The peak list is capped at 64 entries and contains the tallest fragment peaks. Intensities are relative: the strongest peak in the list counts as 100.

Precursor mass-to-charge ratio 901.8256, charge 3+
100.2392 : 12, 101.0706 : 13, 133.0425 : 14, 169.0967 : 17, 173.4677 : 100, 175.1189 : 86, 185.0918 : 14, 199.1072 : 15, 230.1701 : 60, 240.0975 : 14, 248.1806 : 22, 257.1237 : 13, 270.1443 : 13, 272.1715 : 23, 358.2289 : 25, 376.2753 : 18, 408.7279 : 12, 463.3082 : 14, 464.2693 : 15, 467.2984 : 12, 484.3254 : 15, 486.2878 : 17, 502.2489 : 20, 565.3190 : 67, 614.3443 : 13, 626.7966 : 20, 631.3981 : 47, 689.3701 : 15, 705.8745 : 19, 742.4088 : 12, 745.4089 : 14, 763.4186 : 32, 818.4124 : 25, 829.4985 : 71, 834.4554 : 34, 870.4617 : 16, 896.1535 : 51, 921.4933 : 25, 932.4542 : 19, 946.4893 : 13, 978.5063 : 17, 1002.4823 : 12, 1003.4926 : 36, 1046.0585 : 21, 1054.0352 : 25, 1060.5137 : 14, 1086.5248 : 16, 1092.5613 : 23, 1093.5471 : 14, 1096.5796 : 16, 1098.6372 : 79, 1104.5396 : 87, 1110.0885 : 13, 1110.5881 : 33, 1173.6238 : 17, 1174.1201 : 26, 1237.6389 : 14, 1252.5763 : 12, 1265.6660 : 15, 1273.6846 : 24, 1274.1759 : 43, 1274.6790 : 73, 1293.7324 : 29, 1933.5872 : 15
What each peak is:
  175.12 y1 +R
  484.33 y4 +PVL
  1293.73 y11
  1173.62 y19++
  358.23 b1 +[TMT6plex]-Q
  486.29 b2 +Q
  614.34 b3 +Q
  742.41 b4 +Q
  870.46 b5 +Q
  705.87 b9++
  946.49 b13++
  1054.04 b15++ +QS
  467.30 y4-NH3
  896.15 parent-NH3+++
  101.07 immonium Q
  230.17 whole tag
  1174.12 y19++ 13C
Candidates, best first: {"[TMT6plex]-QQQQQQQQRPQQQQSLPVLR": "99%"}
Molecular formula: C110[13C]4H192N39[15N]O36
Calculated mass: 2702.4527 Da
Bonds covered: 10 of 19
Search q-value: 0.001
Protein: RING-type domain-containing protein (CTHT_0038980, G0S3V1)
Position in protein: 432-451
Taxon: Chaetomium thermophilum
Precursor neutral mass: 2702.455 Da
Order not shown by the fragments: Q6-R9, P10-Q13, Q14-S15, P17-L19

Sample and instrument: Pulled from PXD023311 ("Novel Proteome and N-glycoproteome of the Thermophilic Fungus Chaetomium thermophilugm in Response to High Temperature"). The sample derives from Thermochaetoides thermophila. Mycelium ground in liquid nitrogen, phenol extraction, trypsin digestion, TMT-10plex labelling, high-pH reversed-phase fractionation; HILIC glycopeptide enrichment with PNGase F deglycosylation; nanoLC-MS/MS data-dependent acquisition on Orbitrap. The sample: strain: CGMCC 3.17990; material: mycelium; medium: CCM medium; time: 3 days growth; temperature: 30, 50 and 55 °C mixed in one TMT set; fraction: 4. Digestion: trypsin. MS2 spectra: HCD, acquired on Q Exactive Plus.